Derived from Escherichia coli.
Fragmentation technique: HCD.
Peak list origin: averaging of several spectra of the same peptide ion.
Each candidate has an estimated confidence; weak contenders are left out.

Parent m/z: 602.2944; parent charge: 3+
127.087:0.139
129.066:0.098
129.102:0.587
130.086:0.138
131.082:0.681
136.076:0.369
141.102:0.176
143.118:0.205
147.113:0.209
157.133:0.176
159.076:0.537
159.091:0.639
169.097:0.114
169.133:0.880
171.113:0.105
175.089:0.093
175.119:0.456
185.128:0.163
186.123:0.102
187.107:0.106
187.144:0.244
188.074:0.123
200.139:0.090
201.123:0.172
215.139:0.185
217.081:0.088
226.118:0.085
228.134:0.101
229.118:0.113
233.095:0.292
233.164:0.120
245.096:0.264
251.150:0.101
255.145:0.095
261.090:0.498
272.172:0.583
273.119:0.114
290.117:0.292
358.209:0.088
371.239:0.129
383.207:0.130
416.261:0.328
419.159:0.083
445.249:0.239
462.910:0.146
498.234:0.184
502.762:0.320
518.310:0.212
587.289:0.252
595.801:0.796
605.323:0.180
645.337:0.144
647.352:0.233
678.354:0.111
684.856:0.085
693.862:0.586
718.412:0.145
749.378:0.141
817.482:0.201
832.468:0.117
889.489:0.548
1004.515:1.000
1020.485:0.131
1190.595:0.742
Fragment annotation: y1 +R at 175.119, y2 +P at 272.172, y3 +V at 371.239, y3 2+ at 186.123, y4 +F at 518.310, y5 +E at 647.352, y8 +NGK[Carboxymethyl] at 1004.515, y8 2+ at 502.762, y9 +W at 1190.595, y9 2+ at 595.801, y10 2+ +V at 645.337, y11 2+ +P at 693.862, b2 +SA at 159.076, b3 +M at 290.117, b4 +E at 419.159, y2-NH3 at 255.145, y9-NH3 2+ at 587.289, y11-H2O 2+ at 684.856, y12-H2O 2+ at 749.378, a2 at 131.082, int ME-CO at 233.095, int ME at 261.090, int PVW at 383.207, immonium W at 159.091
Putative peptide: SAMEPVWNGK[Carboxymethyl]EFVPR (near certain)
PTMs: carboxymethylation on K10
Chemical formula: C81H121N21O24S
Calculated mass: 1803.8614 Da
Bonds covered: 11 of 14
Order taken from the database: S1-A2, N8-K10